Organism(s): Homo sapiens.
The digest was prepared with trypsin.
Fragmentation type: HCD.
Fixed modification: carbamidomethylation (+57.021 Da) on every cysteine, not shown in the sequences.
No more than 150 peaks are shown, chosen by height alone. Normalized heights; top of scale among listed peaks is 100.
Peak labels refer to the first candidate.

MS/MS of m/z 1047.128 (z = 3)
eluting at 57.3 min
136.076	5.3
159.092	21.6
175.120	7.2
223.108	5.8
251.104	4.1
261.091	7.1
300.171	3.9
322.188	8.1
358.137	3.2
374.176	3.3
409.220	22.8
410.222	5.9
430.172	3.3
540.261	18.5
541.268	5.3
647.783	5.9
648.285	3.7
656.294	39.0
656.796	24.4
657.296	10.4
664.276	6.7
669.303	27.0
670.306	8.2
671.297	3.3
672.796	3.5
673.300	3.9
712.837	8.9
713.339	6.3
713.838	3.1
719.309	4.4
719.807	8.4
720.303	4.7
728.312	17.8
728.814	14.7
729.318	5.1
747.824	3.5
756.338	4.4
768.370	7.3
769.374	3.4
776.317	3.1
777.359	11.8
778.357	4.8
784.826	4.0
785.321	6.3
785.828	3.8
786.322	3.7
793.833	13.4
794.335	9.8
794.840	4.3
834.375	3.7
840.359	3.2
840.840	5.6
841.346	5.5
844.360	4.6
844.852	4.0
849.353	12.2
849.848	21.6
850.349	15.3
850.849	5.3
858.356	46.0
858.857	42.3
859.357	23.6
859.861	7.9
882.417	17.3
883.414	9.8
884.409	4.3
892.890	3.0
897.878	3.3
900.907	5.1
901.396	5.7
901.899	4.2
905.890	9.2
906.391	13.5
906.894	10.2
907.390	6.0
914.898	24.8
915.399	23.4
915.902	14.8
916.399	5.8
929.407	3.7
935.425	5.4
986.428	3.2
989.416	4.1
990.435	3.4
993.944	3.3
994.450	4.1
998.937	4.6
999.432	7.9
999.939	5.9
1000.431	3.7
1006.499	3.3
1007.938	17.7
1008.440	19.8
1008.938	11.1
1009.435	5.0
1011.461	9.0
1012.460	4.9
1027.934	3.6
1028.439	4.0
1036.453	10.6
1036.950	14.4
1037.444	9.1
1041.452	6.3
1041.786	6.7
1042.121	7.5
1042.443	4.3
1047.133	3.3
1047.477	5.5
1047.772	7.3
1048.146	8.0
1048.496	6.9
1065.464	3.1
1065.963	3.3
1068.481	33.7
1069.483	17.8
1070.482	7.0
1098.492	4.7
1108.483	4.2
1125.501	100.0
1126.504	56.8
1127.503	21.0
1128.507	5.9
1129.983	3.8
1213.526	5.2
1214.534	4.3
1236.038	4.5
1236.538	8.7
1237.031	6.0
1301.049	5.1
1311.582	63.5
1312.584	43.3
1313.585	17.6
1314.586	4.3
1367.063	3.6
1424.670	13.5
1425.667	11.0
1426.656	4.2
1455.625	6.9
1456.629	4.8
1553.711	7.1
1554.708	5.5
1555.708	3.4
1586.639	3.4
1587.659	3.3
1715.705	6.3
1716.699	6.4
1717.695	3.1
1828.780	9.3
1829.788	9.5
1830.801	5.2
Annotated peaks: y(10) 1125.50 | y(11) 1311.58 | y(10)+i 1126.50 | b(14)(2+) 858.36 | y(11)+i 1312.58 | b(14)(2+)+i 858.86 | y(11)(2+) 656.29 | y(9) 1068.48 | y(5) 669.30 | b(15)(2+) 914.90 | y(11)(2+)+i 656.80 | b(14)(2+)+2i 859.36 | b(15)(2+)+i 915.40 | y(3) 409.22 | b(14)-NH3(2+) 849.85 | imm(W) 159.09 | y(10)+2i 1127.50 | b(16)(2+)+i 1008.44 | y(4) 540.26 | b(12)(2+) 728.31 | y(9)+i 1069.48 | b(16)(2+) 1007.94 | y(11)+2i 1313.59 | y(7) 882.42 | b(14)-NH3(2+)+i 850.35 | b(15)(2+)+2i 915.90 | b(12)(2+)+i 728.81 | b(17)(2+)+i 1036.95 | b(15)-NH3(2+) 906.39 | y(12) 1424.67 | b(13)(2+) 793.83 | b(14)-H2O(2+) 849.35 | b(6) 777.36 | b(16)(2+)+2i 1008.94 | y(12)+i 1425.67 | b(17)(2+) 1036.45 | y(11)(2+)+2i 657.30 | b(15)-NH3(2+)+i 906.89 | y(7)+i 883.41 | b(13)(2+)+i 794.34 | b(15)+i 1829.79 | b(15) 1828.78 | b(15)-H2O(2+) 905.89 | b(17)(2+)+2i 1037.44 | y(8) 1011.46 | y(12)(2+) 712.84 | b(21)(2+)+i 1236.54 | b(12)-NH3(2+) 719.81 | y(5)+i 670.31 | y(2) 322.19 | b(14)(2+)+3i 859.86 | b(16)-NH3(2+) 999.43 | prec-NH3(3+)+2i 1042.12 | y(6) 768.37 | y(1) 175.12 | y(13) 1553.71 | internal-ME 261.09 | y(9)+2i 1070.48 | b(12) 1455.63 | prec-NH3(3+)+i 1041.79 | b(5) 664.28 | b(14)+i 1716.70 | prec-NH3(3+) 1041.45 | y(12)(2+)+i 713.34 | b(14) 1715.71 | b(13)-NH3(2+) 785.32 | b(15)-NH3(2+)+2i 907.39 | b(21)(2+)+2i 1237.03 | b(16)-NH3(2+)+i 999.94 | y(10)+3i 1128.51 | y(11)-NH3(2+) 647.78 | y(3)+i 410.22 | a(2) 223.11 | b(15)(2+)+3i 916.40 | y(13)+i 1554.71 | b(8) 935.43 | b(14)-NH3(2+)+2i 850.85 | y(4)+i 541.27 | imm(Y) 136.08 | b(10) 1213.53 | b(15)+2i 1830.80 | b(12)(2+)+2i 729.32 | b(16)(2+)+3i 1009.44 | y(8)+i 1012.46 | b(6)+i 778.36 | b(12)+i 1456.63 | b(12)-NH3(2+)+i 720.30 | b(9) 1098.49 | b(16)-H2O(2+) 998.94 | b(21)(2+) 1236.04 | b(12)-H2O(2+) 719.31 | y(7)+2i 884.41 | b(13)(2+)+2i 794.84 | b(10)+i 1214.53 | y(11)+3i 1314.59 | y(10)-NH3 1108.48 | b(2) 251.10 | b(17)-NH3(2+)+i 1028.44 | b(13)-H2O(2+) 784.83 | internal-IW 300.17 | b(13)-NH3(2+)+i 785.83 | b(7) 834.38 | y(11)-NH3(2+)+i 648.29 | b(17)-NH3(2+) 1027.93 | y(13)+2i 1555.71 | y(6)+i 769.37 | internal-WGGE 430.17 | prec(3+) 1047.13 | internal-MEI 374.18 | internal-DNQ 358.14 | b(14)+2i 1717.70 | y(12)(2+)+2i 713.84
Proposed peptide: SYFEHIGTYDNQMEIWGGENVEMSFR
How sure: firm, 99%
Monoisotopic mass: 3138.3488 Da; Backbone bonds with an ion: 21 of 25; Order not fixed by the main ion series: S1-Y2, F3-H5, N11-Q12